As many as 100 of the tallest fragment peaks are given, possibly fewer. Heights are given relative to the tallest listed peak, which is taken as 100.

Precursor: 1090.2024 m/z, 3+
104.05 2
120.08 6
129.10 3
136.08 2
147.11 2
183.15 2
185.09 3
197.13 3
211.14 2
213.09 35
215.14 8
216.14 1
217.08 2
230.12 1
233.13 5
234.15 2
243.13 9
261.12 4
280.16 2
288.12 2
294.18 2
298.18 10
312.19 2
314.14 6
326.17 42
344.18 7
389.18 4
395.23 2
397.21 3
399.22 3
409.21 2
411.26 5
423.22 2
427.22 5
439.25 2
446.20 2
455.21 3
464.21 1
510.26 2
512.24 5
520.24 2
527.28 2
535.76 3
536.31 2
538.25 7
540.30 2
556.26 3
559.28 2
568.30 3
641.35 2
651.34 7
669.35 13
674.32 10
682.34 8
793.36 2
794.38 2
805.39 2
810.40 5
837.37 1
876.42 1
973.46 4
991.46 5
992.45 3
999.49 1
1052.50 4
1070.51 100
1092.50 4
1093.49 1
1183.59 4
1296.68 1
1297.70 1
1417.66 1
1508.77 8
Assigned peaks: 147.11 -> y1, 234.15 -> y2, 397.21 -> y3, 512.24 -> y4, 682.34 -> y6, 810.40 -> y7, 973.46 -> y8, 1070.51 -> y9, 535.76 -> y9++, 1183.59 -> y10, 1296.68 -> y11, 1508.77 -> y13, 243.13 -> b2, 344.18 -> b3, 556.26 -> b5, 669.35 -> b6, 129.10 -> y1-H2O, 216.14 -> y2-H2O, 1052.50 -> y9-H2O, 326.17 -> b3-H2O, 423.22 -> b4-H2O, 538.25 -> b5-H2O, 651.34 -> b6-H2O, 215.14 -> a2, 641.35 -> a6, 183.15 -> internal-IP-CO, 185.09 -> internal-PD-CO, 211.14 -> internal-IP, 213.09 -> internal-PD, 217.08 -> internal-DT, 233.13 -> internal-PY-CO, 261.12 -> internal-PY, 288.12 -> internal-ADT, 294.18 -> internal-LTP-H2O, 312.19 -> internal-LTP, 314.14 -> internal-TPD, 389.18 -> internal-PYQ, 427.22 -> internal-LTPD, 439.25 -> internal-DIPI, 446.20 -> internal-PYQG, 527.28 -> internal-PITTN, 536.31 -> internal-PDIPI, 559.28 -> internal-PYQGL, 104.05 -> M immonium, 120.08 -> F immonium, 136.08 -> Y immonium
Suggested sequence: ELTPDIPITTNFMADTPDLIPYQGLDYSK
ID confidence: 0.99
Calculated mass: 3267.5897 Da; Precursor mass error: -1.3 ppm; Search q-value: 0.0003; From protein: Beta-galactosidase GanA (ganA, O07012); Residues: 231-259; Species: Bacillus subtilis

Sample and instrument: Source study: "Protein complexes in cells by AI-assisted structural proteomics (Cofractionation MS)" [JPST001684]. The sample was sourced from Bacillus subtilis subsp. subtilis str. 168. Recorded for this sample: strain: 168. Protein cleavage by trypsin. Instrument of acquisition: Q Exactive.